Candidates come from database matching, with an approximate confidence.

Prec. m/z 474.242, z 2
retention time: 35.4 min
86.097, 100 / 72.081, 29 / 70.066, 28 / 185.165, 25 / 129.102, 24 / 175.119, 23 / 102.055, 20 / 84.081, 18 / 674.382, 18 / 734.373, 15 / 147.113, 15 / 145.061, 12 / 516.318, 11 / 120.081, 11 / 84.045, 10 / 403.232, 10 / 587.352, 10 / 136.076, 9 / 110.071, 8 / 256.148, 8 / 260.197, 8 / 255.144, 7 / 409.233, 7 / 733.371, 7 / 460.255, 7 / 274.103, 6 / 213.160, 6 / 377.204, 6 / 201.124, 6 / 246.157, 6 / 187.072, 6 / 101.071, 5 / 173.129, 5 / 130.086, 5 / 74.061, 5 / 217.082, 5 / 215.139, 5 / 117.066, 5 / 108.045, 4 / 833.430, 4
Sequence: SGESAILDR (99%)
PTMs: none; Chemical formula: C38H66N12O16; Share of listed intensity explained: 43%; Source protein: Poly [ADP-ribose] polymerase 1 (PARP1, P09874); Protein positions: 274-282; Organism: Homo sapiens; Stretches of unproven order: S1-G2, L7-D8
Peak annotations:
84.045 Imm-E-H2O
86.097 Imm-L/I
102.055 Imm-E
117.066 a2+
145.061 b2+
175.119 y1+
274.103 b3+
403.232 y3+
516.318 y4+
587.352 y5+
674.382 y6+

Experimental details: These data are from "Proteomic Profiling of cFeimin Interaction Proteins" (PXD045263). Sample origin: Homo sapiens. Experimental condition: strain: HSkMC; material: skeletal muscle cells; genotype: overexpression of Flag-tagged cFeimin; treatment: adenoviral infection; bait Flag-cFeimin; time: 48 h differentiation; extract: anti-Flag (DYKDDDK) agarose pull-down; fraction: gel region 75-150 kDa. Protease for the digest: trypsin. MS/MS on Orbitrap Fusion, fragmentation by HCD.